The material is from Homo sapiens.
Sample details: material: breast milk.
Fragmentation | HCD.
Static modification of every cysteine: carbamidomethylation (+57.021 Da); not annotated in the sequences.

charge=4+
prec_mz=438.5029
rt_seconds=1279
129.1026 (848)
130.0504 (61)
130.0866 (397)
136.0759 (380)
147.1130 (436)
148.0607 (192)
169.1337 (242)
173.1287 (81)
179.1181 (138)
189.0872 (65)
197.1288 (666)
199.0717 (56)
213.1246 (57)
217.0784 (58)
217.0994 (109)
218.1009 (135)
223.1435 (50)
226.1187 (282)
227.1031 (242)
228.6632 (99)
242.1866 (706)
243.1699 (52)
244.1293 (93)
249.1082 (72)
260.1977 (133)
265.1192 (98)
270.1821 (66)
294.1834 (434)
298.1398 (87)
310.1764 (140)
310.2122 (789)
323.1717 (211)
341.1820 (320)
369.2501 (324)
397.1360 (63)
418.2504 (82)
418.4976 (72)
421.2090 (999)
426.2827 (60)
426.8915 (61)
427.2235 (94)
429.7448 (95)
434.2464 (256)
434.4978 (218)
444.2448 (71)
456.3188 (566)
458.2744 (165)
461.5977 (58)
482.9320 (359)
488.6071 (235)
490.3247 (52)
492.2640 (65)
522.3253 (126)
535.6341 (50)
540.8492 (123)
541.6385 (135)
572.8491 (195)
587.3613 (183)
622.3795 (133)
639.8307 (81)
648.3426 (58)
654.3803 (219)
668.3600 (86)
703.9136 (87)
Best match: KDTVYTKGRVM(+15.99)PVLK (confidence 99%)
Modifications: oxidation on M11 | Molecular formula: C78H135N21O22S | Precursor error: +0.8 ppm | Backbone bonds with an ion: 10 of 14 | Source protein: Beta-casein (CSN2, P05814) | Position in protein: 105-119 | Species: Homo sapiens | Observed mass: 1749.982 Da | Residues the ladder does not order: G8-M11, P12-V13
Explained peaks: {"129.1026": "y1-H2O", "130.0866": "y1-NH3", "136.0759": "immonium Y", "147.1130": "y1", "226.1187": "b2-H2O", "227.1031": "b2-NH3", "228.6632": "y4^2", "242.1866": "y2-H2O", "243.1699": "y2-NH3", "244.1293": "b2", "260.1977": "y2", "310.2122": "int PVL", "427.2235": "b4-NH3", "434.2464": "precursor-NH3^4", "434.4978": "precursor-NH3^4 M+1", "444.2448": "b4", "456.3188": "y4", "458.2744": "y8^2", "490.3247": "y9-CH4SO^2", "522.3253": "y9^2", "535.6341": "b14^3", "540.8492": "y10-CH4SO^2", "541.6385": "y14^3", "572.8491": "y10^2", "622.3795": "y11-CH4SO^2", "639.8307": "b11-NH3^2", "648.3426": "b11^2", "654.3803": "y11^2", "703.9136": "y12^2"}